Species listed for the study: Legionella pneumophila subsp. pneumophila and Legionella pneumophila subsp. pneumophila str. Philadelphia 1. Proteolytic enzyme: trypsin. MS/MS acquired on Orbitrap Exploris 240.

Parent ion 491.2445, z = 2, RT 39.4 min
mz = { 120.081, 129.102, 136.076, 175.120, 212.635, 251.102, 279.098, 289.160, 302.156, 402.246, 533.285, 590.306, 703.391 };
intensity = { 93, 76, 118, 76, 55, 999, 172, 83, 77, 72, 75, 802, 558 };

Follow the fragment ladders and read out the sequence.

The precursor appears at m/z 491.2445 with charge 2+; its neutral mass is 980.474 Da.

y series, reading in from the C-terminus, initial value water plus a proton (19.018):
y1 175.120: +156.102 = R
y2 289.160: +114.040 = N
y3 402.246: +113.086 = L/I
y4 533.285: +131.039 = M
y5 590.306: +57.021 = G
y6 703.391: +113.085 = L/I
Last y ion to whole peptide (MH+): 278.09 = a gap, perhaps D + Y, or F + M, or M + M(+15.99)

These steps get as far as [278.09 Da]LGMLNR, leaving the gaps open. I and L are not distinguished.

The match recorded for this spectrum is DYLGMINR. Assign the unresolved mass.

DY accounts for the 278.09 gap (calc. 278.090).
Whole peptide: calculated 980.475 Da, measured 980.474.

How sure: near certain, 99%
Assignments: imm Y 136.076; y1 175.120; a2 251.102; b2 279.098; y2 289.160; internal LGM 302.156; y3 402.246; y4 533.285; y5 590.306; y6 703.391